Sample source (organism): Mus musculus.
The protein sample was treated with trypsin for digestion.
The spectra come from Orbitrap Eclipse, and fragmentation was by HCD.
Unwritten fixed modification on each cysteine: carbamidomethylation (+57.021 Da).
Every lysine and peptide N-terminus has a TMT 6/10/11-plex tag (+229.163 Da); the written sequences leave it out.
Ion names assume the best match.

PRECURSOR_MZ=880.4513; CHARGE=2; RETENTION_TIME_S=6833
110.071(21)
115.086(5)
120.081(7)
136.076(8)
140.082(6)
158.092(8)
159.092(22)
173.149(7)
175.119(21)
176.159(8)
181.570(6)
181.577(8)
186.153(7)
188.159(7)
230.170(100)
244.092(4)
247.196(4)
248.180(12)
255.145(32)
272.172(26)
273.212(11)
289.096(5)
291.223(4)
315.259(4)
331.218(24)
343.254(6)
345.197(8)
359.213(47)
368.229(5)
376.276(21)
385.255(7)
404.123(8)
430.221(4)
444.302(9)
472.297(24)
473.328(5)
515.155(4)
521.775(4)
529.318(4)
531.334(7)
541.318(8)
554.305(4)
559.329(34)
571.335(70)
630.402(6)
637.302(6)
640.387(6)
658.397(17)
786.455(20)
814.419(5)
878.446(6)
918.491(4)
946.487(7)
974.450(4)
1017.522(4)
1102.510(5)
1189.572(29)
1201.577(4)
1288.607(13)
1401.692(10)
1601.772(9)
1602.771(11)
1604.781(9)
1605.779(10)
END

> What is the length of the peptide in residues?
Peptide length = 13 residues.

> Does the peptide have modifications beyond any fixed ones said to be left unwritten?
No, nothing to report.

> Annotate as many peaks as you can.
175.12 [y1] | 272.17 [y2] | 385.26 [y3] | 571.34 [y4] | 814.42 [y7] | 974.45 [y8] | 1102.51 [y9] | 1201.58 [y10] | 1288.61 [y11] | 1401.69 [y12] | 359.21 [b1] | 472.30 [b2] | 559.33 [b3] | 658.40 [b4] | 786.46 [b5] | 946.49 [b6] | 1017.52 [b7] | 1189.57 [b9] | 158.09 [y1-17] | 255.15 [y2-17] | 368.23 [y3-17] | 554.31 [y4-17] | 541.32 [b3-18] | 640.39 [b4-18] | 331.22 [a1] | 444.30 [a2] | 531.33 [a3] | 630.40 [a4] | 918.49 [a6] | 244.09 [int. AGD] | 289.10 [int. QC] | 404.12 [int. CAGD] | 159.09 [imm W] | 230.17 [cleaved tag]

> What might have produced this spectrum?
ELSVQCAGDWLPR
ID confidence: very high

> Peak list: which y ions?
y1, y2, y3, y4, y7, y8, y9, y10, y11 and y12.

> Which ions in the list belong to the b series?
b1, b2, b3, b4, b5, b6, b7 and b9.